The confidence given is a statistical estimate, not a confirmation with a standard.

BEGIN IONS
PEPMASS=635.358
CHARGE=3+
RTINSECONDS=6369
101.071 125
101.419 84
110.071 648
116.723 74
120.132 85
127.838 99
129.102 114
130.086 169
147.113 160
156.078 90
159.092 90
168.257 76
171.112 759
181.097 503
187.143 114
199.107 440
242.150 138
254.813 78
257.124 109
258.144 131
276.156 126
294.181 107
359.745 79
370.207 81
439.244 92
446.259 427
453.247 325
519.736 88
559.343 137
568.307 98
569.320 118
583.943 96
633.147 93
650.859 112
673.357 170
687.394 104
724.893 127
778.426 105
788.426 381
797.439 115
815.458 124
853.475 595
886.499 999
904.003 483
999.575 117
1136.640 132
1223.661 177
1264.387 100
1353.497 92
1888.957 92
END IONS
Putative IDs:
  PTLQQISHIAQQLGLEK - 99%
Mods: none
Elemental formula: C84H142N24O26
Matched intensity: 81%
Cleavages seen: 13 of 16
Taxon: Homo sapiens
Neutral mass: 1903.052 Da
Residues whose order the peaks leave open: L3-Q5, G14-L15
Peak identities: immonium Q (101.071) | immonium H (110.071) | y1-H2O (129.102) | y1-NH3 (130.086) | y1 (147.113) | a2 (171.112) | b2-H2O (181.097) | b2 (199.107) | int. LQ (242.150) | int. QQ (257.124) | y2-H2O (258.144) | y2 (276.156) | b3-H2O (294.181) | int. LQQ (370.207) | y4 (446.259) | b8^2 (453.247) | y5 (559.343) | b5 (568.307) | y15^3 (569.320) | b12^2 (673.357) | y6 (687.394) | y14-NH3^2 (788.426) | y7-H2O (797.439) | y7 (815.458) | y15^2 (853.475) | y8 (886.499) | y16^2 (904.003) | y9 (999.575) | y10 (1136.640) | y11 (1223.661)

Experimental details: Taxon: Homo sapiens. Recorded for this sample: material: cultured cells; method: SILAC triplex (light, medium, heavy), Q Exactive HCD DDA; mixed cell types: embryonic stem cells, embryonic stem cell-derived MSC, bone marrow-derived MSC; extract: chromatin-bound protein fraction; fraction: 9. Cleaved with trypsin. Dissociation method: HCD.